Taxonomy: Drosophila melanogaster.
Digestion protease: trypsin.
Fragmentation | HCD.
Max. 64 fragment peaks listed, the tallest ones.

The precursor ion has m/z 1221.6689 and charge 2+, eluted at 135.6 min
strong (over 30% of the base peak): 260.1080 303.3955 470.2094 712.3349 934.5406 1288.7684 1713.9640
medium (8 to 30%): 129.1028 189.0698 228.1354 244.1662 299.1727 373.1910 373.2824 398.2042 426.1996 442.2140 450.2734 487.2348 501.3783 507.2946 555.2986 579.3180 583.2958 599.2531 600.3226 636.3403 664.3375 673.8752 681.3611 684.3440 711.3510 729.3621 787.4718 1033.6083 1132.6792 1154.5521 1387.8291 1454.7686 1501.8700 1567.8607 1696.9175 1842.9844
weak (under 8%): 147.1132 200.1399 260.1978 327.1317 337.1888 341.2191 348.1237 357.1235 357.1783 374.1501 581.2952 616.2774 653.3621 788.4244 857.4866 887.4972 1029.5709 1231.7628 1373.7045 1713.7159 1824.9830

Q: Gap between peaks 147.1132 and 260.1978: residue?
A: Spacing 113.0846 -> leucine or isoleucine (L/I), residue mass 113.0841.

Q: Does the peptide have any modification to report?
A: No, none to report.

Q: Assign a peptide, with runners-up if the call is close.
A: GMALNLEPDNVGVVVFGNDKLIK
Confidence: 99%

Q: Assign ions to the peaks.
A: y1-H2O = 129.1028; y1 = 147.1132; b2 = 189.0698; int. LN-CO = 200.1399; int. LN = 228.1354; b3 = 260.1080; y2 = 260.1978; int. ALN = 299.1727; int. PDN = 327.1317; int. LNL = 341.2191; int. NLE = 357.1783; b4 = 373.1910; y3 = 373.2824; int. PDNV = 426.1996; b5-NH3 = 470.2094; b5 = 487.2348; y4 = 501.3783; b6-NH3 = 583.2958; b6 = 600.3226; b7-H2O = 711.3510; b7-NH3 = 712.3349; b7 = 729.3621; y7 = 787.4718; y16^2 = 857.4866; y8 = 934.5406; y9 = 1033.6083; y10 = 1132.6792; b11 = 1154.5521; y12 = 1288.7684; y13 = 1387.8291; y14 = 1501.8700; y16-NH3 = 1696.9175; y16 = 1713.9640; y17-H2O = 1824.9830; y17 = 1842.9844

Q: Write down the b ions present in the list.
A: b2, b3, b4, b5, b6, b7 and b11.

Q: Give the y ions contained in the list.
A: y1, y2, y3, y4, y7, y8, y9, y10, y12, y13, y14, y16 and y17.

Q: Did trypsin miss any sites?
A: Total missed: 1 (after K20).

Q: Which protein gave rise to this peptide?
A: ATP synthase subunit alpha, mitochondrial (blw, P35381), residues 103 to 125.